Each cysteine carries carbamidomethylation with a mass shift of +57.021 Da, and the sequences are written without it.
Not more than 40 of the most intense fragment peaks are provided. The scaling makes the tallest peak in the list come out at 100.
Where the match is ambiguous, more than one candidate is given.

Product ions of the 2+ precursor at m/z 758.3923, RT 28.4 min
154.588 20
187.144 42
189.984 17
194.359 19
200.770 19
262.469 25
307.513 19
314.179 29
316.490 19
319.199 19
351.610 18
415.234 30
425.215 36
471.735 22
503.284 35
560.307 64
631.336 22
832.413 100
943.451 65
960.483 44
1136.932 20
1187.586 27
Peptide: LTGGGGLQGGSAGPSTAK (prob. 90%)
Molecular formula: C62H106N20O24; Theoretical neutral mass: 1514.7689 Da; Error: +0.8 ppm; Explained intensity: 67%; Protein's organism: Vibrio anguillarum; Observed mass: 1514.770 Da; Specificity: one end was not made by the enzyme; Order not fixed by the main ion series: L1-G4, G5-L7, G9-S11, P14-S15, T16-K18
Annotated peaks: 319.199 = y3; 503.284 = y5; 560.307 = y6; 631.336 = y7; 832.413 = y10; 960.483 = y11; 1187.586 = y14; 943.451 = y11-17; 471.735 = y11-18^2+; 425.215 = b6-18; 187.144 = a2

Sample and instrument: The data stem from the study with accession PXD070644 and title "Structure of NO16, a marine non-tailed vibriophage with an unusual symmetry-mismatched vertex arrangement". Species listed for the study: Vibrio anguillarum and Elsinorevirus NO16. Experimental condition: strain: NO16; material: purified virions; extract: S-Trap trypsin digestion; genome: MH730557. Protein cleavage by trypsin. MS/MS on Orbitrap Exploris 240, fragmentation by HCD.